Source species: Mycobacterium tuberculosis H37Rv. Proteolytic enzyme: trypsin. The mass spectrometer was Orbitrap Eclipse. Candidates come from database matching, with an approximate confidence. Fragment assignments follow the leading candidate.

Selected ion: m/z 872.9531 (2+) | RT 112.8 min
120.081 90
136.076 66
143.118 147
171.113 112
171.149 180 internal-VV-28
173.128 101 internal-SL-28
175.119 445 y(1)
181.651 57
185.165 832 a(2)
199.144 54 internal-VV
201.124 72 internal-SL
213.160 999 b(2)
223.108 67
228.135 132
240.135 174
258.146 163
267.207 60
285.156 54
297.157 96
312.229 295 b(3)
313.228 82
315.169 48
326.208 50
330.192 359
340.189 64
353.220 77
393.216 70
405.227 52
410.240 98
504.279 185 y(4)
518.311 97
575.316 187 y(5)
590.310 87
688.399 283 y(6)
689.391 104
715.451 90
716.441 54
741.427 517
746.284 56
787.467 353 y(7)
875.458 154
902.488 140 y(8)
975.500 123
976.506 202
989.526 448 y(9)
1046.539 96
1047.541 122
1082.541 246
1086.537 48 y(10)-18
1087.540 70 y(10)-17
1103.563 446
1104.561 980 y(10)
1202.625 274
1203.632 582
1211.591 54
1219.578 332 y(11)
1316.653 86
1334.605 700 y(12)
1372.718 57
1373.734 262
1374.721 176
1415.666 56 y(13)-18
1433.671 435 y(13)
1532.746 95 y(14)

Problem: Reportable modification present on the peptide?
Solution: Negative.

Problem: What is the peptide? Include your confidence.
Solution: VLVVDDDSDVLASLER - 99%
Further peaks fit a co-eluting peptide: GLSIGIVGATGQVGQVMR, 2+, precursor 871.98. Ions: 171.113 b(2); 258.146 b(3); 405.227 y(3); 590.310 y(5); 975.500 y(9); 1046.539 y(10); 1103.563 y(11); 1202.625 y(12)